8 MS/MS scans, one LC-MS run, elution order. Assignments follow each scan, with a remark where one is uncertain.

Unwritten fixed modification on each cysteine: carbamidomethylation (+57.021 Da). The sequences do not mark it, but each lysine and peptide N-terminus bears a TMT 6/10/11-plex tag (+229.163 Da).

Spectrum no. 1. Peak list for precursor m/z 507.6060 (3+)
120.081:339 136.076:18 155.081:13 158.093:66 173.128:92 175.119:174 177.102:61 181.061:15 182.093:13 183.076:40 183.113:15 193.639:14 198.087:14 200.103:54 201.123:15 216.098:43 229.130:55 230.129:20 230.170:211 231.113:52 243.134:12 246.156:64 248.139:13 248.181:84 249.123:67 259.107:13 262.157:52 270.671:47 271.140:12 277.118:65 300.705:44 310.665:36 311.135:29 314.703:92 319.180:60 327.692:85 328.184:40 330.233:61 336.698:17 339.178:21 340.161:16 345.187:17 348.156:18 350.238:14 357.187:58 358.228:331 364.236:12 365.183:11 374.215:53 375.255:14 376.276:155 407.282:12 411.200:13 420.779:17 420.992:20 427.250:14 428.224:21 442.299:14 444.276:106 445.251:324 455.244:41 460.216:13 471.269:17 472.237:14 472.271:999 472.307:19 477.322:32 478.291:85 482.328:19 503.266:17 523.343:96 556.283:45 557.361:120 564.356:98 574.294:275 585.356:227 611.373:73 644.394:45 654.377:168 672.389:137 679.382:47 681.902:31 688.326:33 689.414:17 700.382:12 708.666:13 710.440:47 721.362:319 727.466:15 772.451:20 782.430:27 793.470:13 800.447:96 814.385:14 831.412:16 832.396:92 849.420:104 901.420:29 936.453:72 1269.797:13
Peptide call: QNLSQFEAQAR (very high, 99%)
PTMs: only the fixed ones; Monoisotopic mass: 1519.7946 Da; Intensity explained: 72%; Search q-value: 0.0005; Taxon: Homo sapiens
Fragment matches:
| m/z | ion |
|---|---|
| 120.081 | immonium F |
| 158.093 | y1-NH3 |
| 173.128 | LS-CO internal |
| 175.119 | y1 |
| 183.113 | LS-H2O internal |
| 198.087 | SQ-H2O internal |
| 200.103 | AQ internal |
| 201.123 | LS internal |
| 216.098 | SQ internal |
| 229.130 | y2-NH3 |
| 230.170 | intact tag |
| 246.156 | y2 |
| 249.123 | FE-CO internal |
| 259.107 | FE-H2O internal |
| 271.140 | AQA internal |
| 277.118 | FE internal |
| 330.233 | a1 |
| 348.156 | FEA internal |
| 357.187 | y3-NH3 |
| 358.228 | b1 |
| 374.215 | y3 |
| 428.224 | y4-NH3 |
| 444.276 | a2 |
| 445.251 | y4 |
| 455.244 | b2-NH3 |
| 460.216 | y8-NH3^2 |
| 472.271 | b2 |
| 556.283 | y5-H2O |
| 557.361 | a3 |
| 574.294 | y5 |
| 585.356 | b3 |
| 644.394 | a4 |
| 654.377 | b4-H2O |
| 672.389 | b4 |
| 721.362 | y6 |
| 772.451 | a5 |
| 782.430 | b5-H2O |
| 800.447 | b5 |
| 831.412 | y7-H2O |
| 832.396 | y7-NH3 |
| 849.420 | y7 |
| 936.453 | y8 |

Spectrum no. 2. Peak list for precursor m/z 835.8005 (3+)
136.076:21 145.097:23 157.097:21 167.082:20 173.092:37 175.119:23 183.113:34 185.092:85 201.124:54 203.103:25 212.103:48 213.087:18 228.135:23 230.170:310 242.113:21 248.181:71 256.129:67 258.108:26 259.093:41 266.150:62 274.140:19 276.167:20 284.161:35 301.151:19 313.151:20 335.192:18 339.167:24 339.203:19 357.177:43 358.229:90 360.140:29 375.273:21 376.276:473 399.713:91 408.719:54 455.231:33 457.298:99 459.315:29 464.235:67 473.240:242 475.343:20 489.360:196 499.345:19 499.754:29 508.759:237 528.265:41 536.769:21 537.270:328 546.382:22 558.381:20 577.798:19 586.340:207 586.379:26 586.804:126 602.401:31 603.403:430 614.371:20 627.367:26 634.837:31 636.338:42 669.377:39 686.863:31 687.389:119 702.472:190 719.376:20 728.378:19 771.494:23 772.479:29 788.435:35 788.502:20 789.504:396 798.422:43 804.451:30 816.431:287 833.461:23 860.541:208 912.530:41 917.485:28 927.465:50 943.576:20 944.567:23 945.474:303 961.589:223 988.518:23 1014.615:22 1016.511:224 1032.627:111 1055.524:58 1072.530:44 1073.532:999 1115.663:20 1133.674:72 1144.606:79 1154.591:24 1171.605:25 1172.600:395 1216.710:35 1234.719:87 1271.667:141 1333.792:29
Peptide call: QVETEEAGVVTTATASVNLK (very high, 99%)
PTMs: only the fixed ones; Monoisotopic mass: 2504.3739 Da; Intensity explained: 75%; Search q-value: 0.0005; Taxon: Homo sapiens
Fragment matches:
| m/z | ion |
|---|---|
| 145.097 | TA-CO internal |
| 157.097 | GV internal |
| 173.092 | TA internal |
| 183.113 | VT-H2O internal |
| 185.092 | TT-H2O internal |
| 201.124 | VT internal |
| 203.103 | TT internal |
| 228.135 | NL internal |
| 230.170 | intact tag |
| 256.129 | TTA-H2O internal |
| 258.108 | EAG internal |
| 259.093 | EE internal |
| 274.140 | TTA internal |
| 301.151 | SVN internal |
| 357.177 | EAGV internal |
| 358.229 | b1 |
| 360.140 | ETE internal |
| 376.276 | y1 |
| 457.298 | b2 |
| 489.360 | y2 |
| 586.340 | b3 |
| 586.379 | y3-NH3 |
| 603.403 | y3 |
| 669.377 | b4-H2O |
| 687.389 | b4 |
| 702.472 | y4 |
| 771.494 | y5-H2O |
| 772.479 | y5-NH3 |
| 788.435 | a5 |
| 789.504 | y5 |
| 798.422 | b5-H2O |
| 816.431 | b5 |
| 860.541 | y6 |
| 927.465 | b6-H2O |
| 943.576 | y7-H2O |
| 944.567 | y7-NH3 |
| 945.474 | b6 |
| 961.589 | y7 |
| 988.518 | a7 |
| 1014.615 | y8-H2O |
| 1016.511 | b7 |
| 1032.627 | y8 |
| 1055.524 | b8-H2O |
| 1073.532 | b8 |
| 1115.663 | y9-H2O |
| 1133.674 | y9 |
| 1144.606 | a9 |
| 1154.591 | b9-H2O |
| 1172.600 | b9 |
| 1216.710 | y10-H2O |
| 1234.719 | y10 |
| 1271.667 | b10 |
| 1333.792 | y11 |

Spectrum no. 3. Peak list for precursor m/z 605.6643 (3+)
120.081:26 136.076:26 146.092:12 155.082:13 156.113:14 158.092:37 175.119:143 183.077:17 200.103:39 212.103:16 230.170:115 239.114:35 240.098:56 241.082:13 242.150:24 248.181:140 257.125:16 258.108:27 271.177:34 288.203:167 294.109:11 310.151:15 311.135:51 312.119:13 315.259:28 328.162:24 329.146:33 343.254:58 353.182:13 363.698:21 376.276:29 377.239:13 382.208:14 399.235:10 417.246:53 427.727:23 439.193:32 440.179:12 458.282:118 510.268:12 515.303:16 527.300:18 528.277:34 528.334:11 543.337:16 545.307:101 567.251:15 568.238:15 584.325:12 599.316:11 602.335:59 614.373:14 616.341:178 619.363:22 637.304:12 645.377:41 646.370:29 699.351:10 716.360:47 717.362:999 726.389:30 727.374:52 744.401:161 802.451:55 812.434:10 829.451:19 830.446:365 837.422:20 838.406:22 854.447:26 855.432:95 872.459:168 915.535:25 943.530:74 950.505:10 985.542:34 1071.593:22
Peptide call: LDSGDLLQQAQEIR (very high, 98%)
PTMs: only the fixed ones; Monoisotopic mass: 1813.9737 Da; Intensity explained: 80%; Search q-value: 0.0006; Taxon: Homo sapiens
Fragment matches:
| m/z | ion |
|---|---|
| 158.092 | y1-NH3 |
| 175.119 | y1 |
| 200.103 | QA internal |
| 230.170 | intact tag |
| 240.098 | QE-H2O internal |
| 242.150 | LQ internal |
| 257.125 | QQ internal |
| 258.108 | QE internal |
| 271.177 | y2-NH3 |
| 288.203 | y2 |
| 311.135 | AQE-H2O internal |
| 315.259 | a1 |
| 328.162 | QQA internal |
| 329.146 | AQE internal |
| 343.254 | b1 |
| 363.698 | y6-H2O^2 |
| 399.235 | y3-H2O |
| 417.246 | y3 |
| 427.727 | y7-H2O^2 |
| 458.282 | b2 |
| 527.300 | b3-H2O |
| 528.277 | y4-NH3 |
| 584.325 | b4-H2O |
| 599.316 | y5-NH3 |
| 602.335 | b4 |
| 616.341 | y5 |
| 699.351 | b5-H2O |
| 717.362 | b5 |
| 726.389 | y6-H2O |
| 727.374 | y6-NH3 |
| 744.401 | y6 |
| 802.451 | a6 |
| 812.434 | b6-H2O |
| 830.446 | b6 |
| 854.447 | y7-H2O |
| 855.432 | y7-NH3 |
| 872.459 | y7 |
| 915.535 | a7 |
| 943.530 | b7 |
| 985.542 | y8 |
| 1071.593 | b8 |

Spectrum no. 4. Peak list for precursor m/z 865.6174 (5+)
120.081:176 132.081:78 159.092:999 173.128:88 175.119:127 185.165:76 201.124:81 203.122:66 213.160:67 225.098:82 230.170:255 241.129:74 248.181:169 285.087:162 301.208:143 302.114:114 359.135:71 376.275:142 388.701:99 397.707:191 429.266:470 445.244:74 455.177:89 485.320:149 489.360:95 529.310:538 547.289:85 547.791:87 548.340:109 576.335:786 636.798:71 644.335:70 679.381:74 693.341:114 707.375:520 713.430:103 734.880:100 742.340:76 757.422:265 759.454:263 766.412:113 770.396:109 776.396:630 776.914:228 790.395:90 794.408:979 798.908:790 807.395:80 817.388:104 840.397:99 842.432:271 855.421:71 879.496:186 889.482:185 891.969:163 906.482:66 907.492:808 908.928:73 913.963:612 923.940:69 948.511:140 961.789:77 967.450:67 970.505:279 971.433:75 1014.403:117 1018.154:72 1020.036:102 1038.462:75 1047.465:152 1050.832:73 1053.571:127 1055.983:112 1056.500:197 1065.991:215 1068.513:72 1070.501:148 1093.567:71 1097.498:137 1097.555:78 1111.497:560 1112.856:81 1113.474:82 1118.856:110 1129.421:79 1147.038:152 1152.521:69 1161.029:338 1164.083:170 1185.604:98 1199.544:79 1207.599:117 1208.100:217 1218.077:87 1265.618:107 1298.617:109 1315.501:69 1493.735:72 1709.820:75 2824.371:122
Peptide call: AQFMSLWDGLDTDHSCQVIVMGATNRPQDLDSAIM(+15.99)R (low, 55%); alternatively AQFMSLWDGLDTDHSCQVIVM(+15.99)GATNRPQDLDSAIMR (very low, 35%)
Taxon: Homo sapiens
Fragment matches, assuming the first:
| m/z | ion |
|---|---|
| 120.081 | immonium F |
| 159.092 | immonium W |
| 173.128 | SL-CO internal |
| 175.119 | y1 |
| 185.165 | VI-CO internal |
| 201.124 | SL internal |
| 213.160 | VI internal |
| 225.098 | HS internal |
| 230.170 | intact tag |
| 301.208 | b1 |
| 302.114 | WD internal |
| 359.135 | WDG internal |
| 429.266 | b2 |
| 529.310 | y5-CH4SO |
| 548.340 | a3 |
| 576.335 | b3 |
| 644.335 | y6-CH4SO |
| 679.381 | a4 |
| 707.375 | b4 |
| 757.422 | y7-CH4SO |
| 766.412 | a5 |
| 776.396 | b5-H2O |
| 794.408 | b5 |
| 879.496 | a6 |
| 889.482 | b6-H2O |
| 907.492 | b6 |
| 923.940 | b14^2 |
| 967.450 | b15^2 |
| 1038.462 | b16-H2O^2 |
| 1047.465 | b16^2 |
| 1093.567 | b7 |
| 1097.555 | y10-CH4SO |
| 1111.497 | b17^2 |
| 1152.521 | b18-NH3^2 |
| 1161.029 | b18^2 |
| 1265.618 | b9 |
| 1493.735 | b11 |
| 1709.820 | b13 |

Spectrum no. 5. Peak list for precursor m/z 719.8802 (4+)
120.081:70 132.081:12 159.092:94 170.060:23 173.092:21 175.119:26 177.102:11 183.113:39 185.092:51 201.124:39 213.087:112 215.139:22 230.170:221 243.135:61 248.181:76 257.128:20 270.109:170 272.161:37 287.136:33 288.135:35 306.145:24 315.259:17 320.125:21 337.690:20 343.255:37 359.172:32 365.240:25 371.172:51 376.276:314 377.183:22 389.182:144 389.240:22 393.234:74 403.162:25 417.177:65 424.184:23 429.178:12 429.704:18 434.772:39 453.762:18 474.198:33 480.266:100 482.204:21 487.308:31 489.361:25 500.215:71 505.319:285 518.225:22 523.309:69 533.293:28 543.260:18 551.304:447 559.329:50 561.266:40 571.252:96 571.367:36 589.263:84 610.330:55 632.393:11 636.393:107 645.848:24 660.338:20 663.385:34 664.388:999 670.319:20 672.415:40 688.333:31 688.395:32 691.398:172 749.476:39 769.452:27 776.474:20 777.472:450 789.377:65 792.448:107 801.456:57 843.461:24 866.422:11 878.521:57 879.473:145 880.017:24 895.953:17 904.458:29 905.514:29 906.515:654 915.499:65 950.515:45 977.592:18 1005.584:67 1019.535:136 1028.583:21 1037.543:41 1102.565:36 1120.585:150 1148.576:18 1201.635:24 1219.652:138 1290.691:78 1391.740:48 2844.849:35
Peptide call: YSALIEVPDGFTAVM(+15.99)SASTWEK (high, 90%)
PTMs: oxidation on M15; Monoisotopic mass: 2875.4719 Da; Intensity explained: 76%; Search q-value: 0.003; Taxon: Homo sapiens
Fragment matches:
| m/z | ion |
|---|---|
| 120.081 | immonium F |
| 159.092 | immonium W |
| 173.092 | TA internal |
| 185.092 | PD-CO internal |
| 213.087 | PD internal |
| 215.139 | IE-CO internal |
| 230.170 | intact tag |
| 243.135 | IE internal |
| 270.109 | PDG internal |
| 272.161 | SAL internal |
| 288.135 | TW internal |
| 306.145 | GFT internal |
| 320.125 | DGF internal |
| 337.690 | y3-NH3^2 |
| 365.240 | a1 |
| 376.276 | y1 |
| 377.183 | GFTA internal |
| 393.234 | b1 |
| 417.177 | TWE internal |
| 480.266 | b2 |
| 487.308 | y2-H2O |
| 505.319 | y2 |
| 518.225 | PDGFT internal |
| 523.309 | a3 |
| 533.293 | b3-H2O |
| 551.304 | b3 |
| 589.263 | PDGFTA internal |
| 636.393 | a4 |
| 664.388 | b4 |
| 691.398 | y3 |
| 749.476 | a5 |
| 777.472 | b5 |
| 792.448 | y4 |
| 878.521 | a6 |
| 879.473 | y5 |
| 906.515 | b6 |
| 950.515 | y6 |
| 977.592 | a7 |
| 1005.584 | b7 |
| 1019.535 | y7-H2O |
| 1037.543 | y7 |
| 1120.585 | y8-CH4SO |
| 1219.652 | y9-CH4SO |
| 1290.691 | y10-CH4SO |
| 1391.740 | y11-CH4SO |

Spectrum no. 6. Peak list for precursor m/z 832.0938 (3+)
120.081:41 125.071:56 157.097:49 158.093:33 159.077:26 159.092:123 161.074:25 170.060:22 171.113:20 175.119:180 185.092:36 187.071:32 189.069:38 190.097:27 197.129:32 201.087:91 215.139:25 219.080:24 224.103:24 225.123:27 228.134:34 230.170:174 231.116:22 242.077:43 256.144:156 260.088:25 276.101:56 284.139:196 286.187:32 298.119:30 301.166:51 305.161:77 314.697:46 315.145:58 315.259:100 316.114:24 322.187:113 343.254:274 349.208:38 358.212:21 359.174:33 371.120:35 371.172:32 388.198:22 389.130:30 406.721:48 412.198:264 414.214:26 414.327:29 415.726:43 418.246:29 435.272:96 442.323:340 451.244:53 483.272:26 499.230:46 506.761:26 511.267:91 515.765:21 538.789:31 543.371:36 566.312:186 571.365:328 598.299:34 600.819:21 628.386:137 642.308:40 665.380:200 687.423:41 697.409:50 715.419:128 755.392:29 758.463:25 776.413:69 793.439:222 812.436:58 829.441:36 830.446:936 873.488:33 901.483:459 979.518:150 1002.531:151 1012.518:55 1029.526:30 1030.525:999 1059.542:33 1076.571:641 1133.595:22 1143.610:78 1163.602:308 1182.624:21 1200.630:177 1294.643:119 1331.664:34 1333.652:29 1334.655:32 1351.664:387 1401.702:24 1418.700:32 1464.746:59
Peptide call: IVEGSDAEIGMSPWQVMLFR (very high, 99%)
PTMs: only the fixed ones; Monoisotopic mass: 2493.2599 Da; Intensity explained: 91%; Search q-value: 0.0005; Taxon: Homo sapiens
Fragment matches:
| m/z | ion |
|---|---|
| 120.081 | immonium F |
| 157.097 | SP-CO internal |
| 158.093 | y1-NH3 |
| 159.077 | EG-CO internal |
| 159.092 | immonium W |
| 161.074 | GM-CO internal |
| 171.113 | IG internal |
| 175.119 | y1 |
| 185.092 | SP internal |
| 187.071 | EG internal |
| 189.069 | GM internal |
| 201.087 | AE internal |
| 219.080 | MS internal |
| 228.134 | QV internal |
| 230.170 | intact tag |
| 231.116 | VM internal |
| 242.077 | GSD-H2O internal |
| 256.144 | PW-CO internal |
| 260.088 | GSD internal |
| 276.101 | GMS internal |
| 284.139 | PW internal |
| 305.161 | y2-NH3 |
| 315.145 | WQ internal |
| 315.259 | a1 |
| 316.114 | DAE internal |
| 322.187 | y2 |
| 343.254 | b1 |
| 359.174 | QVM internal |
| 371.172 | SPW internal |
| 389.130 | EGSD internal |
| 412.198 | PWQ internal |
| 414.214 | WQV internal |
| 414.327 | a2 |
| 418.246 | y3-NH3 |
| 435.272 | y3 |
| 442.323 | b2 |
| 499.230 | SPWQ internal |
| 511.267 | PWQV internal |
| 538.789 | y8^2 |
| 543.371 | a3 |
| 566.312 | y4 |
| 571.365 | b3 |
| 628.386 | b4 |
| 642.308 | PWQVM internal |
| 665.380 | y5 |
| 687.423 | a5 |
| 697.409 | b5-H2O |
| 715.419 | b5 |
| 755.392 | PWQVML internal |
| 776.413 | y6-NH3 |
| 793.439 | y6 |
| 812.436 | b6-H2O |
| 830.446 | b6 |
| 873.488 | a7 |
| 901.483 | b7 |
| 979.518 | y7 |
| 1002.531 | a8 |
| 1012.518 | b8-H2O |
| 1030.525 | b8 |
| 1059.542 | y8-NH3 |
| 1076.571 | y8 |
| 1143.610 | b9 |
| 1163.602 | y9 |
| 1182.624 | b10-H2O |
| 1200.630 | b10 |
| 1294.643 | y10 |
| 1331.664 | b11 |
| 1333.652 | y11-H2O |
| 1334.655 | y11-H2O iso1 |
| 1351.664 | y11 |
| 1418.700 | b12 |
| 1464.746 | y12 |

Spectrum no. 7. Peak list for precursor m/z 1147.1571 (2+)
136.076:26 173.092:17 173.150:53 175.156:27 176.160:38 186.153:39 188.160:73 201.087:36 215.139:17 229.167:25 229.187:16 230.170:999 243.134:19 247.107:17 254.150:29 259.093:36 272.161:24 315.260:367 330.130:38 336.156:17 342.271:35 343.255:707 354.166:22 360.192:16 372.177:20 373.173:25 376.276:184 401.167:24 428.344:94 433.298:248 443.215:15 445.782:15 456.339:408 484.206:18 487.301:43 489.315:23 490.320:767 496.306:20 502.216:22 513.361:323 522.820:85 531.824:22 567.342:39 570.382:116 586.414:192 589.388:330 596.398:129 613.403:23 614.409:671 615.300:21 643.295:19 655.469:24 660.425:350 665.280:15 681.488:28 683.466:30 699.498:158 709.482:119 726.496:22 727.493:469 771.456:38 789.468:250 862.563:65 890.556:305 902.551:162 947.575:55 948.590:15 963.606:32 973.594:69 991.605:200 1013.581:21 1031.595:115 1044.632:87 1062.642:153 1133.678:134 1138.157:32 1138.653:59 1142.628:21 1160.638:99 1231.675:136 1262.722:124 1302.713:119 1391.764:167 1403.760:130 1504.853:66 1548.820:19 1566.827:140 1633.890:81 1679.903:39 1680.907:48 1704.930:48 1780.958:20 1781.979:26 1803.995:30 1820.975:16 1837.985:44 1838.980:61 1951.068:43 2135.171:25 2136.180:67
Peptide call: LLGTIYTAAEEIEAVGGK (very high, 99%)
PTMs: only the fixed ones; Monoisotopic mass: 2292.2983 Da; Intensity explained: 90%; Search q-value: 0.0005; Taxon: Homo sapiens
Fragment matches:
| m/z | ion |
|---|---|
| 136.076 | immonium Y |
| 173.092 | TA internal |
| 201.087 | AE internal |
| 215.139 | TI internal |
| 230.170 | intact tag |
| 243.134 | EI internal |
| 254.150 | LGT-H2O internal |
| 259.093 | EE internal |
| 272.161 | LGT internal |
| 315.260 | a1 |
| 330.130 | AEE internal |
| 336.156 | YTA internal |
| 343.255 | b1 |
| 354.166 | EEI-H2O internal |
| 372.177 | EEI internal |
| 373.173 | TAAE internal |
| 376.276 | y1 |
| 401.167 | AAEE internal |
| 428.344 | a2 |
| 433.298 | y2 |
| 443.215 | AEEI internal |
| 456.339 | b2 |
| 490.320 | y3 |
| 513.361 | b3 |
| 586.414 | a4 |
| 589.388 | y4 |
| 596.398 | b4-H2O |
| 614.409 | b4 |
| 660.425 | y5 |
| 699.498 | a5 |
| 709.482 | b5-H2O |
| 727.493 | b5 |
| 771.456 | y6-H2O |
| 789.468 | y6 |
| 862.563 | a6 |
| 890.556 | b6 |
| 902.551 | y7 |
| 963.606 | a7 |
| 973.594 | b7-H2O |
| 991.605 | b7 |
| 1013.581 | y8-H2O |
| 1031.595 | y8 |
| 1044.632 | b8-H2O |
| 1062.642 | b8 |
| 1133.678 | b9 |
| 1138.157 | p-H2O^2 |
| 1138.653 | p-NH3^2 |
| 1142.628 | y9-H2O |
| 1160.638 | y9 |
| 1231.675 | y10 |
| 1262.722 | b10 |
| 1302.713 | y11 |
| 1391.764 | b11 |
| 1403.760 | y12 |
| 1504.853 | b12 |
| 1548.820 | y13-H2O |
| 1566.827 | y13 |
| 1633.890 | b13 |
| 1679.903 | y14 |
| 1680.907 | y14 iso1 |
| 1704.930 | b14 |
| 1780.958 | y15 |
| 1803.995 | b15 |
| 1837.985 | y16 |
| 1838.980 | y16 iso1 |
| 1951.068 | y17 |

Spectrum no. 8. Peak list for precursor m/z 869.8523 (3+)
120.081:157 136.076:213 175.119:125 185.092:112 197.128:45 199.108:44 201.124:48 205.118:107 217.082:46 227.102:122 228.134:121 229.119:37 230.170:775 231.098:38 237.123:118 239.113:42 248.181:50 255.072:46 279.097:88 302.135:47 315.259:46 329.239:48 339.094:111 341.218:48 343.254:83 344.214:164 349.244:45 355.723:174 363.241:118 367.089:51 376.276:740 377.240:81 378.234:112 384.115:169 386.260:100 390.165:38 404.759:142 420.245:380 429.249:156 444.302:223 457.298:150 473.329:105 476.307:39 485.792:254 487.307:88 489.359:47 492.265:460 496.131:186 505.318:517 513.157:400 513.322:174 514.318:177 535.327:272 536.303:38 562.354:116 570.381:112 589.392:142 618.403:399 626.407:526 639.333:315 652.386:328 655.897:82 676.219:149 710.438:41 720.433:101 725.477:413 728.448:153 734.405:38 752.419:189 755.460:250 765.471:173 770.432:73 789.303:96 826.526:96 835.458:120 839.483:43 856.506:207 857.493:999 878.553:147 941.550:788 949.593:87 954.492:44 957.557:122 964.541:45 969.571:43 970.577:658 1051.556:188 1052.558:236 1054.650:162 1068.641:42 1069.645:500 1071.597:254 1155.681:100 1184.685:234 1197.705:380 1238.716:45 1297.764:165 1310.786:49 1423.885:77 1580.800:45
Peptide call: NIGLTELVQIIINTTHLEK (very high, 99%)
PTMs: only the fixed ones; Monoisotopic mass: 2606.5413 Da; Intensity explained: 43%; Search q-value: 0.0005; Taxon: Homo sapiens
Fragment matches:
| m/z | ion |
|---|---|
| 230.170 | intact tag |
| 341.218 | LVQ internal |
| 344.214 | b1 |
| 376.276 | y1 |
| 378.234 | y4^2 |
| 420.245 | y5-NH3^2 |
| 457.298 | b2 |
| 487.307 | y2-H2O |
| 505.318 | y2 |
| 514.318 | b3 |
| 536.303 | y7^2 |
| 618.403 | y3 |
| 710.438 | b5-H2O |
| 728.448 | b5 |
| 755.460 | y4 |
| 839.483 | b6-H2O |
| 856.506 | y5 |
| 857.493 | b6 |
| 957.557 | y6 |
| 970.577 | b7 |
| 1069.645 | b8 |
| 1071.597 | y7 |
| 1184.685 | y8 |
| 1197.705 | b9 |
| 1297.764 | y9 |
| 1310.786 | b10 |
Likely co-fragmented peptide: VFIMDSCDELIPEYLNFIR (3+), giving y1 175.119, b2 476.307, b3 589.392, b4 720.433, b5 835.458, y8 1051.556

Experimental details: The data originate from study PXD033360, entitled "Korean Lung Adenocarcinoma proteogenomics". Sample organism: Homo sapiens. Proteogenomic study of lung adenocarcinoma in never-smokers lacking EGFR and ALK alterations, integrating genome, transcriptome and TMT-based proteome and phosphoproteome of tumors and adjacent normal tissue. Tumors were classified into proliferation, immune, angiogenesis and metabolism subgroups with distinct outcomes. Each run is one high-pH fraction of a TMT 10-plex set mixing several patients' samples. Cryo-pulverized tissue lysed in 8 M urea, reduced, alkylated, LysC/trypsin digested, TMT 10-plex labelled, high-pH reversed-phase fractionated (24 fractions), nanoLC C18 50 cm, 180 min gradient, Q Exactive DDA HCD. Sample conditions: material: lung tissue; clinical group: never-smoker lung adenocarcinoma without EGFR or ALK alteration; extract: tryptic peptides, high-pH reversed-phase fraction, global proteome; fraction: 7. The proteins underwent trypsin digestion. Instrument and fragmentation method: Q Exactive, HCD.